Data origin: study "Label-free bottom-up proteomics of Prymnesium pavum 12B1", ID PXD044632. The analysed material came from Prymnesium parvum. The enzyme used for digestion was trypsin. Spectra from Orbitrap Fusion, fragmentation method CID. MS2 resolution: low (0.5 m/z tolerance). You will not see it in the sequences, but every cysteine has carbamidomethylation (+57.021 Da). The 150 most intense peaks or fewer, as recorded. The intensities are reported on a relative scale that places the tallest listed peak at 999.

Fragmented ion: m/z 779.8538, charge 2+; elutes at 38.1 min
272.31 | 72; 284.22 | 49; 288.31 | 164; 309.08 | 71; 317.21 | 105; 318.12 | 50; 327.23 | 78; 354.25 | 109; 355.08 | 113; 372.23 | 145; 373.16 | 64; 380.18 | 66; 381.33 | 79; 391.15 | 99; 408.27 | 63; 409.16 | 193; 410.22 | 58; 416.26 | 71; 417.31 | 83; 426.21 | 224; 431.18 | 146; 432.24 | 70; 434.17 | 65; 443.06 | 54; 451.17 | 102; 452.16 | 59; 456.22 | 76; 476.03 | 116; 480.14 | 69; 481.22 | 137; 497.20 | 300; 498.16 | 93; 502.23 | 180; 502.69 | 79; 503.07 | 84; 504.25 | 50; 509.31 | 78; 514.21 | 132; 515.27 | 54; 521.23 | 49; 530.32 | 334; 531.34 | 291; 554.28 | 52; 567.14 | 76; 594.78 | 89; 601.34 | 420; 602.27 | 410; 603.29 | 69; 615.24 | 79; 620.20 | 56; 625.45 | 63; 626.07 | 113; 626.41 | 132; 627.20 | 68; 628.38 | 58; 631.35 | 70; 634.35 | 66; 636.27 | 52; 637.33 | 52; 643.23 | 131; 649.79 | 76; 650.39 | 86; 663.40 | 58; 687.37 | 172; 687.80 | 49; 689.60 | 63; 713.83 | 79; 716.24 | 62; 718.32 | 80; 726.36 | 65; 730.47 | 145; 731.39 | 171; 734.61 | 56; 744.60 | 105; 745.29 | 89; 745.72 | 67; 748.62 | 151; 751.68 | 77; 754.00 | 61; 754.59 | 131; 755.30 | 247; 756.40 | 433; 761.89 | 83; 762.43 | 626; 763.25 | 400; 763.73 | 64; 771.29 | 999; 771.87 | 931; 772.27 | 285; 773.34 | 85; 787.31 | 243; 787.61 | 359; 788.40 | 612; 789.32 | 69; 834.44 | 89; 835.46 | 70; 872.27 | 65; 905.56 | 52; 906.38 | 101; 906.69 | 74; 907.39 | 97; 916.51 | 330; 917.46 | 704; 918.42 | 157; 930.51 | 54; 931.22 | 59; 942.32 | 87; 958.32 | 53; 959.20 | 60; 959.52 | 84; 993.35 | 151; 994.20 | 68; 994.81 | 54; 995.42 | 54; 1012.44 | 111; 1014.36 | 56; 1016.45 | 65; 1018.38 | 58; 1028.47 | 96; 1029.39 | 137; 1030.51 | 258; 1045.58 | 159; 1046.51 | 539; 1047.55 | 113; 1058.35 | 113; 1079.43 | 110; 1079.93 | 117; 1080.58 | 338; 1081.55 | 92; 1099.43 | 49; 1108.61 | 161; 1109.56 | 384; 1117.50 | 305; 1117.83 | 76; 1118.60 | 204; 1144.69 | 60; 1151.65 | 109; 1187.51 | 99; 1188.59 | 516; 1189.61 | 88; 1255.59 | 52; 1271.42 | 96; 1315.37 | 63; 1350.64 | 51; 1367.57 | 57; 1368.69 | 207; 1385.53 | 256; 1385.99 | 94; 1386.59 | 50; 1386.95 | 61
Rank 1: ANGEAAEEGEANQLR
Estimated confidence: 99%
PTMs: none
Precursor error: -5.7 ppm
Cleavages seen: 12 of 14
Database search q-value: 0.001
Source protein: Uncharacterized protein (AB1Y20_018625, A0AB34JNS2)
Taxon: Prymnesium parvum
Ion assignments: 288.31 = y2; 354.25 = b4-H2O; 355.08 = b4-NH3; 372.23 = b4; 416.26 = y3; 426.21 = b5-NH3; 443.06 = b5; 497.20 = b6-NH3; 498.16 = b6-NH3 isotope; 514.21 = b6; 515.27 = b6 isotope; 530.32 = y4; 601.34 = y5; 643.23 = b7; 687.37 = y13++; 730.47 = y6; 744.60 = y14++; 755.30 = b8-NH3; 771.29 = p-H2O++; 787.61 = y7; 916.51 = y8; 958.32 = b10; 1012.44 = b11-NH3; 1028.47 = y9-NH3; 1029.39 = b11; 1045.58 = y9; 1187.51 = y11; 1271.42 = b13; 1367.57 = b14-NH3